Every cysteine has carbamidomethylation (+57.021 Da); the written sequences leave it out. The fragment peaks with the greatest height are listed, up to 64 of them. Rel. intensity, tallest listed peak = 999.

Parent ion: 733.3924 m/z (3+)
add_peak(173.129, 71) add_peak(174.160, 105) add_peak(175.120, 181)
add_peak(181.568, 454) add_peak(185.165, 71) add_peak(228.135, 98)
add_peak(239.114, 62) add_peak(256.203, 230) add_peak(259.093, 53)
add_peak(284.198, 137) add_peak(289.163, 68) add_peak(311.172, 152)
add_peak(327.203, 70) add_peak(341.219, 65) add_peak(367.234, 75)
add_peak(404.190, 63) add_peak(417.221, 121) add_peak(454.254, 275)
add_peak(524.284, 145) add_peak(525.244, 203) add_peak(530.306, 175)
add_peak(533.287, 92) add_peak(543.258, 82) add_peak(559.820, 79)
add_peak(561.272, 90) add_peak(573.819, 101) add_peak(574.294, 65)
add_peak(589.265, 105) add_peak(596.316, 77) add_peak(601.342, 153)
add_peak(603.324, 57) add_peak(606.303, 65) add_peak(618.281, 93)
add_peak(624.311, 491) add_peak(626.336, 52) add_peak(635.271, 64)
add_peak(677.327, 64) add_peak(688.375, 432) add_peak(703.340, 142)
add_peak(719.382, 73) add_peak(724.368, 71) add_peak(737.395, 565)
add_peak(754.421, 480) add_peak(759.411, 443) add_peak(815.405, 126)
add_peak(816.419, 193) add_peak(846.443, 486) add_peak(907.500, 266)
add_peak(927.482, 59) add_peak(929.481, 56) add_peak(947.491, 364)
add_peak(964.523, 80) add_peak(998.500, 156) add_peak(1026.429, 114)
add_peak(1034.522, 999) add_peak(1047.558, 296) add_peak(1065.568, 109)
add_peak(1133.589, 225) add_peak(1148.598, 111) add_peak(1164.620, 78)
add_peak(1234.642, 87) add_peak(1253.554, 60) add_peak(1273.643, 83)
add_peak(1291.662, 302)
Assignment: HTASGAVIK[+42.0106]GTVSTSASALQNR (confident, 99%)
Monoisotopic mass: 2197.1451 Da
Bonds covered: 17 of 21
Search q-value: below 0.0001
Protein match: 2-(3-amino-3-carboxypropyl)histidine synthase subunit 2 (DPH2, P32461)
Residues: 468-489
Protein's organism: Saccharomyces cerevisiae
Neutral mass: 2197.155 Da
Matched peaks:
add_peak(173.129, 71)[?] add_peak(174.160, 105)[?] add_peak(175.120, 181)[y1]
add_peak(181.568, 454)[?] add_peak(185.165, 71)[?] add_peak(228.135, 98)[int(K[+42.0106]G)]
add_peak(239.114, 62)[b2] add_peak(256.203, 230)[int(IK[+42.0106]-CO)] add_peak(259.093, 53)[?]
add_peak(284.198, 137)[int(IK[+42.0106])] add_peak(289.163, 68)[y2] add_peak(311.172, 152)[?]
add_peak(327.203, 70)[?] add_peak(341.219, 65)[int(IK[+42.0106]G)] add_peak(367.234, 75)[?]
add_peak(404.190, 63)[?] add_peak(417.221, 121)[y3] add_peak(454.254, 275)[b9 2+]
add_peak(524.284, 145)[b11-H2O 2+] add_peak(525.244, 203)[b6] add_peak(530.306, 175)[y4]
add_peak(533.287, 92)[b11 2+] add_peak(543.258, 82)[?] add_peak(559.820, 79)[?]
add_peak(561.272, 90)[?] add_peak(573.819, 101)[b12-H2O 2+] add_peak(574.294, 65)[?]
add_peak(589.265, 105)[?] add_peak(596.316, 77)[a7] add_peak(601.342, 153)[y5]
add_peak(603.324, 57)[?] add_peak(606.303, 65)[b7-H2O] add_peak(618.281, 93)[?]
add_peak(624.311, 491)[b7] add_peak(626.336, 52)[b13 2+] add_peak(635.271, 64)[?]
add_peak(677.327, 64)[?] add_peak(688.375, 432)[y6] add_peak(703.340, 142)[?]
add_peak(719.382, 73)[b8-H2O] add_peak(724.368, 71)[?] add_peak(737.395, 565)[b8]
add_peak(754.421, 480)[?] add_peak(759.411, 443)[y7] add_peak(815.405, 126)[?]
add_peak(816.419, 193)[?] add_peak(846.443, 486)[y8] add_peak(907.500, 266)[b9]
add_peak(927.482, 59)[?] add_peak(929.481, 56)[y9-H2O] add_peak(947.491, 364)[y9]
add_peak(964.523, 80)[b10] add_peak(998.500, 156)[?] add_peak(1026.429, 114)[?]
add_peak(1034.522, 999)[y10] add_peak(1047.558, 296)[b11-H2O] add_peak(1065.568, 109)[b11]
add_peak(1133.589, 225)[y11] add_peak(1148.598, 111)[?] add_peak(1164.620, 78)[?]
add_peak(1234.642, 87)[y12] add_peak(1253.554, 60)[?] add_peak(1273.643, 83)[y13-H2O]
add_peak(1291.662, 302)[y13]

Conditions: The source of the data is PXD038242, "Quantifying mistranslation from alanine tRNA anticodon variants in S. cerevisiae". In terms of species, the sample is from Saccharomyces cerevisiae. Recorded for this sample: material: cells; medium: medium lacking leucine and uracil. Digestion enzyme: trypsin. Run on Orbitrap Eclipse, fragmented with HCD.